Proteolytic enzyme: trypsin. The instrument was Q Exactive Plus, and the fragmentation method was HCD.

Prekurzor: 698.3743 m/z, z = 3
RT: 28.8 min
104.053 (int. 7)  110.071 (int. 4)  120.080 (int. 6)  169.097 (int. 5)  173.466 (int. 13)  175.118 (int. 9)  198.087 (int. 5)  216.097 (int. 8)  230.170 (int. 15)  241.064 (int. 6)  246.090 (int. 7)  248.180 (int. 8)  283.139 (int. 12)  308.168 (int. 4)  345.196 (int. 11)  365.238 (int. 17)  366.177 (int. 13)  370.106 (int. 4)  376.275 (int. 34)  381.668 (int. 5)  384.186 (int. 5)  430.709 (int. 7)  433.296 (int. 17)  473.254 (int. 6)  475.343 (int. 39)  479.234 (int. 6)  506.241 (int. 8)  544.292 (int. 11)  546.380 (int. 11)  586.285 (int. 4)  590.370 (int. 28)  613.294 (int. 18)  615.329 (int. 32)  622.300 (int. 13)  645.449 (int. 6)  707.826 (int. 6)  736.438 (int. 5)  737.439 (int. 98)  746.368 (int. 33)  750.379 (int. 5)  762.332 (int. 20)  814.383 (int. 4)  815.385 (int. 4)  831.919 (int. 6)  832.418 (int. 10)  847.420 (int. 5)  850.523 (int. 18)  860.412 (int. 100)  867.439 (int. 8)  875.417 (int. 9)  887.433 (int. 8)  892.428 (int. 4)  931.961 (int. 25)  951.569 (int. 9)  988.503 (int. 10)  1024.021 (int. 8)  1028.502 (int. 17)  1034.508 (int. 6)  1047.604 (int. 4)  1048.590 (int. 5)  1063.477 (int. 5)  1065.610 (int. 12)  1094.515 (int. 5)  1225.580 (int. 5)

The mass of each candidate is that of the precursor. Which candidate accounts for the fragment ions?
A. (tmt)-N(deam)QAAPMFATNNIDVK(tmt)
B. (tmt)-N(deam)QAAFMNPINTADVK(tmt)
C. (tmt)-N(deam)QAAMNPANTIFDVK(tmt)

Selected: C, (tmt)-N(deam)QAAMNPANTIFDVK(tmt).

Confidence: 98%
Assignments:
  376.28 y1 +K(tmt)
  475.34 y2 +V
  590.37 y3 +D
  737.44 y4 +F
  850.52 y5 +I
  951.57 y6 +T
  1065.61 y7 +N
  345.20 b1 +(tmt)-N(deam)
  473.25 b2 +Q
  544.29 b3 +A
  615.33 b4 +A
  746.37 b5 +M
  860.41 b6 +N
  1028.50 b8 +PA
  1047.60 y7-H2O
  1048.59 y7-NH3
  1225.58 b10-H2O
  832.42 a6
  169.10 internal PA
  198.09 internal NT-H2O
  216.10 internal NT
  246.09 internal MN
  283.14 internal NPA
  384.19 internal PANT
  104.05 M immonium
  120.08 F immonium
  230.17 tag ion